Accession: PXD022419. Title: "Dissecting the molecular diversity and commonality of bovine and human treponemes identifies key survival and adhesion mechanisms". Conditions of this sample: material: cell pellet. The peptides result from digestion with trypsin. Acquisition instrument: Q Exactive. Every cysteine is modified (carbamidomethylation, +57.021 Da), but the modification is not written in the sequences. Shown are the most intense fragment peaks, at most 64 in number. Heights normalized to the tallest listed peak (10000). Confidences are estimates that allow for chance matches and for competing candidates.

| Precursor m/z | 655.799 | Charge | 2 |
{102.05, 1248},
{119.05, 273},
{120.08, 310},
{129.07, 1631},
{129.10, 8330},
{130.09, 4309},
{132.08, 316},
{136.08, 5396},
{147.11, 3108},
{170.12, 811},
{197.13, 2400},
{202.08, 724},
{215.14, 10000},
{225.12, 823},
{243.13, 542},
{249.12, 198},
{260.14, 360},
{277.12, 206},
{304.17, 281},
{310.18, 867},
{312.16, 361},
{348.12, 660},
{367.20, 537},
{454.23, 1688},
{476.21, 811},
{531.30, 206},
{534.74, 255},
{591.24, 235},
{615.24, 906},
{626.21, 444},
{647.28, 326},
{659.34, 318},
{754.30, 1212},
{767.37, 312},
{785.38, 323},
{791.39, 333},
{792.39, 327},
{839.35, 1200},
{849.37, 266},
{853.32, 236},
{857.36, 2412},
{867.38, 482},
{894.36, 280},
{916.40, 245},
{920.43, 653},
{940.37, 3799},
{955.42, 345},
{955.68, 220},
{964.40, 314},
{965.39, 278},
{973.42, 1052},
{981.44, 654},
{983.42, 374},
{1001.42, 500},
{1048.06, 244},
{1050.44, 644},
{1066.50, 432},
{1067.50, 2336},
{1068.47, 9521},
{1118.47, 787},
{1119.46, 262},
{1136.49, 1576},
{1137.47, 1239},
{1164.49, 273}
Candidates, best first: {"EISNLYDSGYK, carrying a sodium ion in place of a proton (+21.982 Da) at an undetermined site": "strong"}
Source protein: ABC transporter substrate-binding protein PnrA-like domain-containing protein (HMPREF9195_00118, A0AA87THL6)
Observed mass: 1309.583 Da
Peak assignments: 147.11 y1, 310.18 y2, 367.20 y3, 454.23 y4, 591.24 y5, 754.30 y6, 867.38 y7, 981.44 y8, 1068.47 y9, 534.74 y9^2, 243.13 b2, 857.36 b7, 1001.42 b9, 1164.49 b10, 129.10 y1-H2O, 130.09 y1-NH3, 849.37 y7-H2O, 964.40 y8-NH3, 1050.44 y9-H2O, 225.12 b2-H2O, 312.16 b3-H2O, 839.35 b7-H2O, 983.42 b9-H2O, 102.05 a1, 215.14 a2, 1136.49 a10, 647.28 p-NH3^2, 202.08 int SN, 136.08 imm. Y